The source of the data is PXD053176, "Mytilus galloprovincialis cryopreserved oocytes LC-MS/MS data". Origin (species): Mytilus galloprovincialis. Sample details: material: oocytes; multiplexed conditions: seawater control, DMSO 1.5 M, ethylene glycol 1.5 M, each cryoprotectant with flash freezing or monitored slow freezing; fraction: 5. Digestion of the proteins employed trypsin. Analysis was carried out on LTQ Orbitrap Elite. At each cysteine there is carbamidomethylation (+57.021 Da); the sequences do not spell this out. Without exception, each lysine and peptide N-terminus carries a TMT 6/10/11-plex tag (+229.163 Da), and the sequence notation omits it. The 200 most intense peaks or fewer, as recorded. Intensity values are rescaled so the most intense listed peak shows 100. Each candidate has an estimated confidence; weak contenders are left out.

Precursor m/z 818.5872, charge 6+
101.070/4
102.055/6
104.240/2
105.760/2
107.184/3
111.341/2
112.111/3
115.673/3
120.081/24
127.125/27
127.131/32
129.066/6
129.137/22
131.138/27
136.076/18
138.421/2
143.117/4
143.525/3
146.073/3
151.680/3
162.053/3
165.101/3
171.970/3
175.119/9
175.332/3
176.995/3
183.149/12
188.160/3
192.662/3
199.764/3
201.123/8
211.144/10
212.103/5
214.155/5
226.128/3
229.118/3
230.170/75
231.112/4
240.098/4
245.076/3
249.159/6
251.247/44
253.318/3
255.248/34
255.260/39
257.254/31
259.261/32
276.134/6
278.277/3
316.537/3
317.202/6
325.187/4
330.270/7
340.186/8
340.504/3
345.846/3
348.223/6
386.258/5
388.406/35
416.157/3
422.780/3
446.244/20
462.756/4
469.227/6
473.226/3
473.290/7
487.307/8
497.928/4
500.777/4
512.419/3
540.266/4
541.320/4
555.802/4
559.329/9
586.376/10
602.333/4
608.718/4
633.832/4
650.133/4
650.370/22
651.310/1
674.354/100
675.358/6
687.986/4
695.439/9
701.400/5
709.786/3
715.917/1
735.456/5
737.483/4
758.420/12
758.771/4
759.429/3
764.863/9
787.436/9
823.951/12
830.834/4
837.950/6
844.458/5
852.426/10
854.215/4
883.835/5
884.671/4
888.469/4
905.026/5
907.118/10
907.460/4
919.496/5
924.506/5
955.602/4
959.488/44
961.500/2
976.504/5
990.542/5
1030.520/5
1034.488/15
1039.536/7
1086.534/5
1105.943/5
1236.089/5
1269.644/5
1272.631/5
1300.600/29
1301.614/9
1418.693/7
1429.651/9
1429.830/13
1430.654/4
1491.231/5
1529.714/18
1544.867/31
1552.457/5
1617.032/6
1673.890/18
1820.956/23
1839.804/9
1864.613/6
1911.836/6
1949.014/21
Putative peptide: SEIDLGDIKDEFQQLYEKPLEEAVESECGGDYKR
ID confidence: confident, 99%
Mods: only the fixed ones; Chemical formula: C204[13C]16H345N47[15N]4O72S; Monoisotopic mass: 4905.5042 Da; Intensity explained: 53%; Bonds covered: 19 of 33; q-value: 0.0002; Protein: Annexin (MGAL_10B044679, A0A8B6DAC4); Species: Mytilus galloprovincialis; Residues the ladder does not order: I8-K9, Q14-K18, P19-A23, S26-C28, G29-D31, Y32-K33
Explained peaks:
m/z 101.07: immonium Q
m/z 102.06: immonium E
m/z 120.08: immonium F
m/z 127.13: tag reporter
m/z 127.13: tag reporter
m/z 129.14: tag reporter
m/z 131.14: tag reporter
m/z 136.08: immonium Y
m/z 175.12: y1
m/z 230.17: tag ion
m/z 317.20: b1
m/z 340.19: internal PLE
m/z 348.22: y3^2+
m/z 446.24: b2
m/z 462.76: y6^2+
m/z 469.23: internal PLEE
m/z 540.27: internal PLEEA
m/z 541.32: b3-H2O
m/z 559.33: b3
m/z 586.38: internal DIK
m/z 602.33: internal KDE
m/z 650.37: internal YEK
m/z 674.35: b4
m/z 675.36: b4 isotope
m/z 695.44: y3
m/z 701.40: internal DIKD
m/z 764.86: y11^2+
m/z 787.44: b5
m/z 844.46: b6
m/z 924.51: y6
m/z 959.49: b7
m/z 1030.52: b14-NH3^2+
m/z 1034.49: y16^2+
m/z 1300.60: y9
m/z 1301.61: y9 isotope
m/z 1429.65: y10
m/z 1429.83: b9
m/z 1430.65: y10 isotope
m/z 1544.87: b10
m/z 1673.89: b11
m/z 1820.96: b12
m/z 1839.80: y14-H2O
m/z 1949.01: b13